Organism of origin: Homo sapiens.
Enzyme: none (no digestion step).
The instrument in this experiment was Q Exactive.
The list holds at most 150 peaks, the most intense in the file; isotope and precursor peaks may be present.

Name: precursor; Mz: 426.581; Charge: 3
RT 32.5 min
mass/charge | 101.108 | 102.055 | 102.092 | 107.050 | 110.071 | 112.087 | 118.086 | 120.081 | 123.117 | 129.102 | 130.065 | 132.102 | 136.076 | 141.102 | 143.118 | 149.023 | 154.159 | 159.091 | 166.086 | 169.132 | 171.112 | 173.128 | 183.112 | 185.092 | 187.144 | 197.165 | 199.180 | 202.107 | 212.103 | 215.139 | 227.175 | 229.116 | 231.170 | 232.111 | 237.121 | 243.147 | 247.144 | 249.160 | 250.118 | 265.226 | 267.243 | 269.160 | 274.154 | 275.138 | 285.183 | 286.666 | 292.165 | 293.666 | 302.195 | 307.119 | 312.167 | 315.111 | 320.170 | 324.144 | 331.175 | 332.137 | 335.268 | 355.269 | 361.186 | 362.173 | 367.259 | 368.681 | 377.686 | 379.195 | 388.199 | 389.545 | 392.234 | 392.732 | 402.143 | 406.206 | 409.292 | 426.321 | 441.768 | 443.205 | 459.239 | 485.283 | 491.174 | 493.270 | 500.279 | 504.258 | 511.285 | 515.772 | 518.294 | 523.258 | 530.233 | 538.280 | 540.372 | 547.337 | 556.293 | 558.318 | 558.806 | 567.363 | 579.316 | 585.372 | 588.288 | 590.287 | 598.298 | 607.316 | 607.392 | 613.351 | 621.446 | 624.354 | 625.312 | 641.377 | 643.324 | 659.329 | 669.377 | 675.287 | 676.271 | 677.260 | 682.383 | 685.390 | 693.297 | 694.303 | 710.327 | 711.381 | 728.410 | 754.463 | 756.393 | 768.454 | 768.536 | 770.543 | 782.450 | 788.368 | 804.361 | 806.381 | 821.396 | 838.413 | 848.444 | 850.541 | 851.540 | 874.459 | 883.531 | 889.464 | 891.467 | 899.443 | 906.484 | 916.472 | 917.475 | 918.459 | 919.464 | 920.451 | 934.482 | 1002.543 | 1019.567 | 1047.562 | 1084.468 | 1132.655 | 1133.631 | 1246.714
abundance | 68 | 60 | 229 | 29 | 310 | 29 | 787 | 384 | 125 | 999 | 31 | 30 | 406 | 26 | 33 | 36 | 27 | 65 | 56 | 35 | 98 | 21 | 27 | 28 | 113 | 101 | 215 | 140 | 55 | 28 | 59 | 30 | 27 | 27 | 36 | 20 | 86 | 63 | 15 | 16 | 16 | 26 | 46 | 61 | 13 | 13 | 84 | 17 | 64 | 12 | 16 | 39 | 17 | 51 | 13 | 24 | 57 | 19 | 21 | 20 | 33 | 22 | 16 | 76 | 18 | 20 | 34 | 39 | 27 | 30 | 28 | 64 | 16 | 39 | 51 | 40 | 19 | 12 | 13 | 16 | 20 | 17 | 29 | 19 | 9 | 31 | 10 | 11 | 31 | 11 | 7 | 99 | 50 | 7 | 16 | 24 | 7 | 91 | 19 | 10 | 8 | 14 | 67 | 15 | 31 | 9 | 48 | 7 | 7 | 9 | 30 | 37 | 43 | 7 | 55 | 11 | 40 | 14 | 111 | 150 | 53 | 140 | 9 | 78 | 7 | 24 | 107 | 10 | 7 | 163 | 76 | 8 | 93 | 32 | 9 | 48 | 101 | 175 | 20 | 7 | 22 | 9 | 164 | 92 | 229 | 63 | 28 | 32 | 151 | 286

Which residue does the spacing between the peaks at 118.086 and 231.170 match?
The gap is 113.084, which matches leucine or isoleucine (L/I), residue mass 113.084.

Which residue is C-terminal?
Valine, V.

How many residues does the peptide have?
Length: 11 residues.

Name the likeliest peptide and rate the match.
1) KYSPNCKLLIV (prob. 99%)

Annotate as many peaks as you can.
ion	m/z
y1	118.086
y2	231.170
b2	292.165
b3	379.195
b5	590.287
b6	693.297
b7	821.396
b8	934.482
b9	1047.562
y9-NH3++	485.283
b2-H2O	274.154
b2-NH3	275.138
b3-H2O	361.186
b3-NH3	362.173
b6-H2O	675.287
b6-NH3	676.271
b7-NH3	804.361
b8-H2O	916.472
b8-NH3++	459.239
b9-NH3++	515.772
a1	101.108
a8	906.484
a9	1019.567
int(PNC)	315.111
int(KLL)	355.269
int(SPNC)	402.143
int(PNCK)	443.205
int(PNCKL)	556.293
int(PNCKLL)	669.377
imm(Y)	136.076
b6 isotope	694.303
b8-H2O isotope	917.475

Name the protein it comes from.
L-lactate dehydrogenase A chain (LDHA, P00338), residues 126 to 136.

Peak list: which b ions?
b2, b3, b5, b6, b7, b8 and b9.

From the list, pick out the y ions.
y1 and y2.